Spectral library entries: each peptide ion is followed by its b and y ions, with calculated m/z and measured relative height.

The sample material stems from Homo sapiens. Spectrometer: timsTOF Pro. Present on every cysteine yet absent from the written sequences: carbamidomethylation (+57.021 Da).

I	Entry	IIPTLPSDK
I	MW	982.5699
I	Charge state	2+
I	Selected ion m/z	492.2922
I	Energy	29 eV
peak	mass/charge	norm. int.	assignment
1	262.140	20	y2
2	349.172	22	y3
3	446.225	77	y4
4	559.309	32	y5
5	660.356	33	y6
6	757.409	100	y7
$$$$

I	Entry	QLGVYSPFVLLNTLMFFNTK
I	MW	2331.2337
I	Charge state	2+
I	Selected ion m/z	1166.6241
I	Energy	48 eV
peak	mass/charge	norm. int.	assignment
1	398.240	44	b4
2	509.272	79	y4
3	561.303	100	b5
4	648.335	52	b6
5	656.340	62	y5
6	787.381	41	y6
$$$$

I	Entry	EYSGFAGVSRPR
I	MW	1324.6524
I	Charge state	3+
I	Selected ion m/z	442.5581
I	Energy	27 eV
peak	mass/charge	norm. int.	assignment
1	272.172	50	y2
2	336.201	77	y6(2+)
3	428.273	36	y3
4	445.254	53	y8(2+)
5	473.764	100	y9(2+)
6	515.305	60	y4
7	517.281	98	y10(2+)
8	598.812	53	y11(2+)
9	614.373	36	y5
10	671.395	62	y6
11	742.432	53	y7
12	946.522	38	y9
$$$$